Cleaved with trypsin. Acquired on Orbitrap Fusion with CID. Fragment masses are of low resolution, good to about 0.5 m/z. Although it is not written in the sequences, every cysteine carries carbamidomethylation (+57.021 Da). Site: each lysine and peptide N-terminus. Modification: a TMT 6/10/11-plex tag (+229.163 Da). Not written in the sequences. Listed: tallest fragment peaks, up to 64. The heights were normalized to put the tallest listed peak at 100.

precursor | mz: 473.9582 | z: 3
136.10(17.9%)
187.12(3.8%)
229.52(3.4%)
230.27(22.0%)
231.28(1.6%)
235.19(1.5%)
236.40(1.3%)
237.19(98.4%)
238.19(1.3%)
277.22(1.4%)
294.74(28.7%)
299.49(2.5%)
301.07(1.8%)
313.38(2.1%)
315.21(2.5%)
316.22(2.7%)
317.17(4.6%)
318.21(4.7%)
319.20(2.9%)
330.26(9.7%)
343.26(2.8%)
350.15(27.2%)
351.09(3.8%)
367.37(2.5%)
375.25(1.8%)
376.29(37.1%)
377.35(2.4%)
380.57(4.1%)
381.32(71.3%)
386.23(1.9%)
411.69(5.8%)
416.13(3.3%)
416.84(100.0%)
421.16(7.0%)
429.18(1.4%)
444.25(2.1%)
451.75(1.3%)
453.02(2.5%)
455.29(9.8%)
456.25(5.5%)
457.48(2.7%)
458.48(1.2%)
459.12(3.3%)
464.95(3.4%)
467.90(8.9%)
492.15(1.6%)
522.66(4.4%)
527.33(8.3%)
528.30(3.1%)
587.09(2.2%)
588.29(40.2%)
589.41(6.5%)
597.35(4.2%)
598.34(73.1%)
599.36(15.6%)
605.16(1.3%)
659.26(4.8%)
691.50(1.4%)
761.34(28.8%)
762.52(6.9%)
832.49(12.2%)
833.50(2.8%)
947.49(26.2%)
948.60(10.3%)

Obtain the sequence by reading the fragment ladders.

The precursor has m/z 473.9582 and charge 3+, which gives a neutral mass of 1418.853 Da.

y series from the C-terminal end, starting value H2O + H+ (19.018):
y1 376.29: +357.27 = K(+229.16)
y3 588.29: +212.00 = a gap that may be D + P, or L/I + V (this step gives no order)
y4 659.26: +70.97 = A
Subtract the last y ion from the whole peptide (MH+): 760.60 = a stretch of undetermined residues

b series, reading in from the N-terminus, initial value a proton (1.007):
b1 343.26: +342.25 = L/I with the terminal +229.16
b3 527.33: +184.07 = a gap that may be A + L/I, or P + S (this step gives no order)
b4 598.34: +71.01 = A
b5 761.34: +163.00 = Y
b6 832.49: +71.15 = A
b7 947.49: +115.00 = D
Delta (MH+ - H2O - last b): 454.36 = a gap that may be K(+229.16) + P (this step gives no order)

Joining the ladders at b 947.49 and y 376.29: 97.09 = P

That gives L[gap 184.07]AYADPK; these steps do not settle the rest. L = Leu or Ile.

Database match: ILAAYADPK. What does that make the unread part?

184.07: LA, 184.121 by calculation
The whole peptide comes to 1418.854 Da, against 1418.853 measured.

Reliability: confident
Ions assigned: {"376.29": "y(1)+", "237.19": "y(2)++", "588.29": "y(3)+", "294.74": "y(3)++", "659.26": "y(4)+", "330.26": "y(4)++", "411.69": "y(5)++", "343.26": "b(1)+", "527.33": "b(3)+", "598.34": "b(4)+", "761.34": "b(5)+", "381.32": "b(5)++", "832.49": "b(6)+", "416.84": "b(6)++", "947.49": "b(7)+", "522.66": "b(8)++", "455.29": "y(2)-H2O+", "315.21": "a(1)+", "467.90": "prec-H2O+++", "136.10": "immonium Y", "377.35": "y(1)+ M+1", "528.30": "b(3)+ M+1", "589.41": "y(3)+ M+1", "599.36": "b(4)+ M+1", "762.52": "b(5)+ M+1", "833.50": "b(6)+ M+1", "948.60": "b(7)+ M+1"}